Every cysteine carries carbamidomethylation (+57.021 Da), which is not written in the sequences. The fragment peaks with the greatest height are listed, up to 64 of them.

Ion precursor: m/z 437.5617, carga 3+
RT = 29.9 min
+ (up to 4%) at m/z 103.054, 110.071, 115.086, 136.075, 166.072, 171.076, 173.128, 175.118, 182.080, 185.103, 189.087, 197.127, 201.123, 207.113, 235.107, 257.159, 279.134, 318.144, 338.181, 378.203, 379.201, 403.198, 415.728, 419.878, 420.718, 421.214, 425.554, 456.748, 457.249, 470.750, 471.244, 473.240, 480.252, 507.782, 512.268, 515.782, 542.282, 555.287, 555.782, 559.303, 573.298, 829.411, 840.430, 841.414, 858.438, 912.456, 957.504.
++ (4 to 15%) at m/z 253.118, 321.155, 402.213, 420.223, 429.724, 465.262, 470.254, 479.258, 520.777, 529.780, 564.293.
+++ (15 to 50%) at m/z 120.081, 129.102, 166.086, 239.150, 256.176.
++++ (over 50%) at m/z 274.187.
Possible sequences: {"KGANRTETVTSF": 0.99}
Modifications: none
Formula: C55H91N17O20
Calculated mass: 1309.6626 Da
Precursor mass error: +0.5 ppm
Backbone bonds with an ion: 6 of 11
Source protein: DNA-dependent protein kinase catalytic subunit (PRKDC, P78527)
Residues: 3860-3871
Organism: Homo sapiens
Neutral mass: 1309.663 Da
Order not shown by the fragments: K1-A3, N4-E7
Interpreted peaks: 166.086 -> y1 +F, 253.118 -> y2 +S, 257.159 -> b3 +KGA, 379.201 -> b7++, 858.438 -> b8 +T, 429.724 -> b8++, 957.504 -> b9 +V, 479.258 -> b9++, 529.780 -> b10++ +T, 573.298 -> b11++ +S, 235.107 -> y2-H2O, 239.150 -> b3-H2O, 120.081 -> b3-H2O++, 840.430 -> b8-H2O, 841.414 -> b8-NH3, 420.718 -> b8-H2O++, 421.214 -> b8-NH3++, 470.254 -> b9-H2O++, 470.750 -> b9-NH3++, 520.777 -> b10-H2O++, 564.293 -> b11-H2O++, 171.076 -> internal TS-H2O, 173.128 -> internal TV-CO, 189.087 -> internal TS, 201.123 -> internal TV

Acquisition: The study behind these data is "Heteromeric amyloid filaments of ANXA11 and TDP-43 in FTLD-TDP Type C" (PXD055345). The specimen is from Homo sapiens. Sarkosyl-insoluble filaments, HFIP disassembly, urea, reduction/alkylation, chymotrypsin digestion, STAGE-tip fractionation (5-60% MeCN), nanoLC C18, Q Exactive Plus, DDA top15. Conditions of this sample: material: prefrontal cortex, sarkosyl-insoluble filament extract; clinical group: FTLD-TDP type C; extract: sarkosyl-insoluble, chymotrypsin digest; fraction: 2. Proteolysis was carried out with chymotrypsin. The peptide ions were fragmented by HCD; the mass spectrometer was Q Exactive Plus.